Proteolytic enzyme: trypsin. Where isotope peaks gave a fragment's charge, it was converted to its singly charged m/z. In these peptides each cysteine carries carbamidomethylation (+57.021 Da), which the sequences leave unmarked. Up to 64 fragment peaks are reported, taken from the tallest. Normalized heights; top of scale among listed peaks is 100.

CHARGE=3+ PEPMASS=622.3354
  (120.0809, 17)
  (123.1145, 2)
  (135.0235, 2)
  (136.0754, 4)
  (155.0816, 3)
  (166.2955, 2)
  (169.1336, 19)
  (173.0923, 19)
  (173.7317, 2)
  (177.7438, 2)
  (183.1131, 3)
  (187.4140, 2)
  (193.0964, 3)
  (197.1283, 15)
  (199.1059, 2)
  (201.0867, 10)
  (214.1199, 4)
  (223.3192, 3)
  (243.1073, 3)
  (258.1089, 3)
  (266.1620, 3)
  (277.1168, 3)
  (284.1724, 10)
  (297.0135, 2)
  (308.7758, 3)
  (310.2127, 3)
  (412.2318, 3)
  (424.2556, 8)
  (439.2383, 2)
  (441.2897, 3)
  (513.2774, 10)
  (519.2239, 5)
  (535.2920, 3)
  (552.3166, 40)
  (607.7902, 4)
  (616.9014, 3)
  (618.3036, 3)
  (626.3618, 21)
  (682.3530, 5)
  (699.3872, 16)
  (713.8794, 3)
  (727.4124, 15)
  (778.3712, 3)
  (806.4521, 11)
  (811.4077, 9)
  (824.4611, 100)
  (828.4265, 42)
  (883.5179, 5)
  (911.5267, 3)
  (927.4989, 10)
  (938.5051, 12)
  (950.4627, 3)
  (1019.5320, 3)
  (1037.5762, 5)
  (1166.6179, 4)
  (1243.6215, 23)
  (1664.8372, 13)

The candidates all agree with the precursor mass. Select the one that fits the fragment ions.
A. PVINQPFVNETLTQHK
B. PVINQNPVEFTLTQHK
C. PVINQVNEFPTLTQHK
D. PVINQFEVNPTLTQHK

Option D.

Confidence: very strong
Annotation: 284.1724 -> y(2) | 412.2318 -> y(3) | 513.2774 -> y(4) | 626.3618 -> y(5) | 727.4124 -> y(6) | 824.4611 -> y(7) | 938.5051 -> y(8) | 1037.5762 -> y(9) | 1166.6179 -> y(10) | 197.1283 -> b(2) | 310.2127 -> b(3) | 424.2556 -> b(4) | 552.3166 -> b(5) | 699.3872 -> b(6) | 828.4265 -> b(7) | 927.4989 -> b(8) | 266.1620 -> y(2)-H2O | 806.4521 -> y(7)-H2O | 535.2920 -> b(5)-NH3 | 682.3530 -> b(6)-NH3 | 811.4077 -> b(7)-NH3 | 169.1336 -> a(2) | 199.1059 -> int(PT) | 214.1199 -> int(VN) | 243.1073 -> int(NQ) | 277.1168 -> int(FE) | 519.2239 -> int(NQFE) | 120.0809 -> imm F